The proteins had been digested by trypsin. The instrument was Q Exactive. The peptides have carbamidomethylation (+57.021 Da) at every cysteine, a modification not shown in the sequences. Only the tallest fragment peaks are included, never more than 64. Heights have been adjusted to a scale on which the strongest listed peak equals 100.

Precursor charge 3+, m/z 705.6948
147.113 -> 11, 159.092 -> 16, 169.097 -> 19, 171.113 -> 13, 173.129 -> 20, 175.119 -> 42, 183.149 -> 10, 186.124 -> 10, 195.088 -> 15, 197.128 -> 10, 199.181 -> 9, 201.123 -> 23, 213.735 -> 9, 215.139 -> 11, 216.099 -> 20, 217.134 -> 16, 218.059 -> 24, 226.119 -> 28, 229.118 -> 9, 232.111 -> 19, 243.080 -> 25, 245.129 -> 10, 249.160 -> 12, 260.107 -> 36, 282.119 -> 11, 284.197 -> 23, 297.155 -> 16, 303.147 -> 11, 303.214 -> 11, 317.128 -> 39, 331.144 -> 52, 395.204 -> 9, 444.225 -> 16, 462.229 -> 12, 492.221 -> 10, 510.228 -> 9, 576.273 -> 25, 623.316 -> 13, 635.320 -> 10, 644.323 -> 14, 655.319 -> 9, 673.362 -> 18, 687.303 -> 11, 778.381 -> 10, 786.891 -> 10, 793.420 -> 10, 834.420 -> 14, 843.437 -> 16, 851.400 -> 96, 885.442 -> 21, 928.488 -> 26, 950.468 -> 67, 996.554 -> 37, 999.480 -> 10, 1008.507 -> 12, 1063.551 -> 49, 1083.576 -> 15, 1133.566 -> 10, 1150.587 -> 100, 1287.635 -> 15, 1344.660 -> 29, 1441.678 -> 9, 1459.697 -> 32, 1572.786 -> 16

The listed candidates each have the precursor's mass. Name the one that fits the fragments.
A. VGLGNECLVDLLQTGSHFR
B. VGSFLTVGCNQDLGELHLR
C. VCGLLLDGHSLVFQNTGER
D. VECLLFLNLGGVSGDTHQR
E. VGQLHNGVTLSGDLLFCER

Select C (VCGLLLDGHSLVFQNTGER).

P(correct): 0.99
Annotated peaks:
ion	m/z
internal-GL	171.11
internal-SL-CO	173.13
y1	175.12
internal-GH	195.09
internal-SL	201.12
internal-NT	216.10
internal-CG	218.06
internal-LD	229.12
a2	232.11
b2	260.11
internal-GHS	282.12
internal-GLL	284.20
b3	317.13
internal-CGL	331.14
internal-GHSL	395.20
y4-H2O	444.23
y4	462.23
y5	576.27
y11-H2O++	635.32
y11++	644.32
y6-NH3	687.30
y14-NH3++	778.38
y14++	786.89
y15-H2O++	834.42
y15++	843.44
y7	851.40
y17++	928.49
y8	950.47
y18++	1008.51
y9	1063.55
y10-NH3	1133.57
y10	1150.59
y11	1287.64
y12	1344.66
y13-H2O	1441.68
y13	1459.70
y14	1572.79